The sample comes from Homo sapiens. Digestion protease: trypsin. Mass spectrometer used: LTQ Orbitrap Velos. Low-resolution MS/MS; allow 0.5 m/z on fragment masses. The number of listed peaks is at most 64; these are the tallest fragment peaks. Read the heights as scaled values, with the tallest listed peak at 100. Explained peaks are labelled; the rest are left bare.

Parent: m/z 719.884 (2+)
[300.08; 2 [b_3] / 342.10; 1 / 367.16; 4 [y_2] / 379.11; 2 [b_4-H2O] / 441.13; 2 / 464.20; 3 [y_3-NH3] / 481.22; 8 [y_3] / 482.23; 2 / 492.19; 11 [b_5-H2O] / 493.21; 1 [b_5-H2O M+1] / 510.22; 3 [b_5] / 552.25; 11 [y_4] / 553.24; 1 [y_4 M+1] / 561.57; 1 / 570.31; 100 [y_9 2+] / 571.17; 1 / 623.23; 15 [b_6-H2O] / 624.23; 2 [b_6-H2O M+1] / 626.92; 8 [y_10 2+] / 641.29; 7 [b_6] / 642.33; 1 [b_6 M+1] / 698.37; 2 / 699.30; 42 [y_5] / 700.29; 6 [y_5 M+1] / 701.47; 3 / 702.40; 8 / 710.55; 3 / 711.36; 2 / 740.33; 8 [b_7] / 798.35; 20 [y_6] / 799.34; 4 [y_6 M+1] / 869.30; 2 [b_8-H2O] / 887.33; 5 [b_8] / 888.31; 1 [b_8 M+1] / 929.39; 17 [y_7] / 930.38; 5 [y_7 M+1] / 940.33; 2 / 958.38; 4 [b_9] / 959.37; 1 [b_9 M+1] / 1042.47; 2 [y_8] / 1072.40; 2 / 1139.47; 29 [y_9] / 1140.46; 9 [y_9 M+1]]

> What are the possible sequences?
  EGLPLMVFANWR[Label:13C(6)]	0.99

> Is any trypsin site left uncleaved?
There are none.

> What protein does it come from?
Acetyl-CoA carboxylase 1 (ACACA, Q13085), residues 2036 to 2047.

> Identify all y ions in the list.
y2, y3, y4, y5, y6, y7, y8, y9 and y10.